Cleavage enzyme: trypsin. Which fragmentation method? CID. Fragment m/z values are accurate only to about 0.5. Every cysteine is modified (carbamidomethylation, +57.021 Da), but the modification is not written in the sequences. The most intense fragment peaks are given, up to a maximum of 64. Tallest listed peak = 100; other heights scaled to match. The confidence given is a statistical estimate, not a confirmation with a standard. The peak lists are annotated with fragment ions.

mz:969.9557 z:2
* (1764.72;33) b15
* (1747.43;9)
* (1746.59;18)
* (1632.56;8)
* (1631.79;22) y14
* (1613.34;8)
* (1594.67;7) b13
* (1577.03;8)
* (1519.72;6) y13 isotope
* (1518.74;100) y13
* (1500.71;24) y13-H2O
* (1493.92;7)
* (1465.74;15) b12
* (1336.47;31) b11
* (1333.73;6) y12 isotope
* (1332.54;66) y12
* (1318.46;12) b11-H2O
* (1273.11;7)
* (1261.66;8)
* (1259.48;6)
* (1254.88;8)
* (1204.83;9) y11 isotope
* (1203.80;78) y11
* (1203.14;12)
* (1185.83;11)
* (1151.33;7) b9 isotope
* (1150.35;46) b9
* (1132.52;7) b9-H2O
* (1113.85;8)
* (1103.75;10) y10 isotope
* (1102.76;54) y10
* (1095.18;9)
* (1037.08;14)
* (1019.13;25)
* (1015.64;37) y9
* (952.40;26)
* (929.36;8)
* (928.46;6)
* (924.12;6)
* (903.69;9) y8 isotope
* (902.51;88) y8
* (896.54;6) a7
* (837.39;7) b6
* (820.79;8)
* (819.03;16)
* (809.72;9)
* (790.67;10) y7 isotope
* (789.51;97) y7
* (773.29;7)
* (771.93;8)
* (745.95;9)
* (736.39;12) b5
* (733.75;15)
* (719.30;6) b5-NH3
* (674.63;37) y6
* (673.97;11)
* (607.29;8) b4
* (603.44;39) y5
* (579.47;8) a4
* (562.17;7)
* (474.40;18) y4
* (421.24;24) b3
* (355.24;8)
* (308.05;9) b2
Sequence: CM(+15.99)IWETSLLDAEEGIR (near certain, 99%)
Modified residues: oxidation on M2 | Chemical formula: C82H131N21O29S2 | Theoretical neutral mass: 1937.8863 Da | Neutral mass: 1937.897 Da